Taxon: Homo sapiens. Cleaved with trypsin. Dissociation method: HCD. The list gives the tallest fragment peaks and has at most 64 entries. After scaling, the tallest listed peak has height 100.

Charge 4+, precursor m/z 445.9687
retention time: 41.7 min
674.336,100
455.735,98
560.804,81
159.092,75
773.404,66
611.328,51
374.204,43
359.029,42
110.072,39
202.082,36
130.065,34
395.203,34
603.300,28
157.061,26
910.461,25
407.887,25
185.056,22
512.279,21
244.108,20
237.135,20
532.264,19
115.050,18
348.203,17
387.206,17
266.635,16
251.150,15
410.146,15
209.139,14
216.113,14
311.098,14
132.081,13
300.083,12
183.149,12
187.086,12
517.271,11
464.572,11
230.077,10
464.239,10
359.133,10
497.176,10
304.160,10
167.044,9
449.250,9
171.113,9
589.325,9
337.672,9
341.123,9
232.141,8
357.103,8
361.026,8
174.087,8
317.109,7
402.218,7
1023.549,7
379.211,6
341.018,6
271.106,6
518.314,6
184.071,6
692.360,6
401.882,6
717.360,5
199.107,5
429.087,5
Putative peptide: SNDGWTPLHVAAHYGR, 99%
PTMs: none | Chemical formula: C79H113N25O23 | Calculated mass: 1779.8441 Da | Mass error: +0.9 ppm | Organism: Homo sapiens | Precursor neutral mass: 1779.846 Da | Residues the ladder does not order: S1-N2, G4-W5, G15-R16
Assigned peaks: 674.336 = y_6+, 455.735 = y_8++, 560.804 = y_10++, 159.092 = imm W, 773.404 = y_7+, 611.328 = y_11++, 374.204 = y_10+++, 110.072 = imm H, 202.082 = b_2+, 395.203 = y_3+, 603.300 = y_5+, 910.461 = y_8+, 407.887 = y_11+++, 185.056 = b_2-NH3+, 512.279 = y_9++, 244.108 = internal-GW, 237.135 = internal-HV, 532.264 = y_4+, 348.203 = internal-PLH, 387.206 = y_7++, 266.635 = y_4++, 251.150 = internal-LH, 209.139 = internal-HV-CO, 216.113 = internal-GW-CO, 300.083 = b_3-NH3+, 230.077 = internal-ND, 359.133 = internal-DGW, 304.160 = y_8+++, 449.250 = internal-TPLH, 171.113 = internal-VA, 337.672 = y_6++, 232.141 = y_2+, 357.103 = b_4-NH3+, 174.087 = a_2+, 317.109 = b_3+, 1023.549 = y_9+, 379.211 = internal-HVAA, 184.071 = b_2-H2O+, 199.107 = internal-TP